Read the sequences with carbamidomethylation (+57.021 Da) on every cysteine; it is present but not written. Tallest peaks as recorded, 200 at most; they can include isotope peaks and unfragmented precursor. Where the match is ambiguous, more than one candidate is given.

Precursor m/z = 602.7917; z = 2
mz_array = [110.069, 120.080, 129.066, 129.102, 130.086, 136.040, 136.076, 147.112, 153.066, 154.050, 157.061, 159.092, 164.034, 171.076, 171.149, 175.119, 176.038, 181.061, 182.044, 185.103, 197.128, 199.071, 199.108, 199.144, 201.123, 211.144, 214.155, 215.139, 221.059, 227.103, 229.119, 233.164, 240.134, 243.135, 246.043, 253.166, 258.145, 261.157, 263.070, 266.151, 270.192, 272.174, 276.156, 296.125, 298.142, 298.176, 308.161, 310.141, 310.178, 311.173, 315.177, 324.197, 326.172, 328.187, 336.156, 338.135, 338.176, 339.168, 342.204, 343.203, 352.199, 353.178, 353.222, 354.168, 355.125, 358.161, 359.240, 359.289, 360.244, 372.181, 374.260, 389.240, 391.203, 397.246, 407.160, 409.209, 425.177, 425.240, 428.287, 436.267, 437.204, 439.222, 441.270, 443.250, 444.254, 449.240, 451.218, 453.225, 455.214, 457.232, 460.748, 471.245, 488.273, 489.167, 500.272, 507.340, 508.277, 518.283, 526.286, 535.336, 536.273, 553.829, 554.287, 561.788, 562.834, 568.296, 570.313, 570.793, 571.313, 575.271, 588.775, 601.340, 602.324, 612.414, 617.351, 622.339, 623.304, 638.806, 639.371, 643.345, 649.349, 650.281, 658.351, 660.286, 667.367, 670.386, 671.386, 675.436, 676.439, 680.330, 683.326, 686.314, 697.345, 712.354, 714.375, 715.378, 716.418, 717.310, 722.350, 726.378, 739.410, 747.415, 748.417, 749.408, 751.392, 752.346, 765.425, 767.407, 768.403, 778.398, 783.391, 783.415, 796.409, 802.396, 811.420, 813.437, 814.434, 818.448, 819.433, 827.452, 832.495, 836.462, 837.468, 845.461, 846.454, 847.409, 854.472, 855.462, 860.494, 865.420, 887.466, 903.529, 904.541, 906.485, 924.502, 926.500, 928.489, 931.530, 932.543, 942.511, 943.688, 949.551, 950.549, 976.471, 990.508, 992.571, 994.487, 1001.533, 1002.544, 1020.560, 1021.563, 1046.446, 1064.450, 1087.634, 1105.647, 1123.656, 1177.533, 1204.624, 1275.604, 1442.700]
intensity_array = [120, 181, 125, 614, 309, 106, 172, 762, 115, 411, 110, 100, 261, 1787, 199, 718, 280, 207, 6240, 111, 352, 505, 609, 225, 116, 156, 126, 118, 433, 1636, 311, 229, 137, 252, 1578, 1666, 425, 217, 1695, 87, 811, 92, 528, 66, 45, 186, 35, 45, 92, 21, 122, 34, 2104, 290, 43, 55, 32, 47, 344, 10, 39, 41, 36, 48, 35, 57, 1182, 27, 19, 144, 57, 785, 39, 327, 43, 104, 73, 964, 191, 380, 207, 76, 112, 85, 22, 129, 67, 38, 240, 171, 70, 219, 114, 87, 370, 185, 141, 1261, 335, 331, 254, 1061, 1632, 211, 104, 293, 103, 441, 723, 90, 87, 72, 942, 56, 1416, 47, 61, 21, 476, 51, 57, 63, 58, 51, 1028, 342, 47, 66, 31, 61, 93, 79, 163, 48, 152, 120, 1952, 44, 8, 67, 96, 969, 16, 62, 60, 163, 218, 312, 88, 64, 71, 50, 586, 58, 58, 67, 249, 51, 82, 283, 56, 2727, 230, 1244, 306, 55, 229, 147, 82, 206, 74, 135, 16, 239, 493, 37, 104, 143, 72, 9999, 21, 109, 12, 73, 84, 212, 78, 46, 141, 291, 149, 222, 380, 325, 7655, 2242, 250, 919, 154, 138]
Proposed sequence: DM[Oxidation]PEVVELEK
ID confidence: very strong
Modifications: oxidation on M2
Formula: C51H85N11O20S
Theoretical neutral mass: 1203.5693 Da
Explained intensity: 35%
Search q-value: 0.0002
Matched peaks:
y1 147.112
y2 276.156
y3 389.240
y4 518.283
y5 617.351
y6 716.418
y7 845.461
y8 942.511
b2 263.070
b4 489.167
y1-H2O 129.102
y1-NH3 130.086
y2-H2O 258.145
y4-H2O 500.272
y7-H2O 827.452
y8-H2O 924.502
y9-H2O^2 536.273
b2-CH4SO 199.071
b3-CH4SO 296.125
b6-CH4SO 623.304
b7-CH4SO 752.346
prec-CH4SO^2 570.793
int. PEV-H2O 308.161
int. EVV-H2O 310.178
int. PEV 326.172
int. EVV 328.187
int. VEL 342.204
int. PEVV 425.240
int. VVEL 441.270
int. EVVE 457.232
int. VELE 471.245
int. PEVVEL 667.367

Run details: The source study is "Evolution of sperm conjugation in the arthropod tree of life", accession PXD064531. Recorded for this sample: organism: Cuerna striata; material: spermatostyles (pooled from several males); extract: SDS-PAGE gel slice, in-gel tryptic digest; fraction: gel slice 3. Enzyme used for proteolysis: trypsin. Mass spectrometer: Orbitrap Fusion Lumos.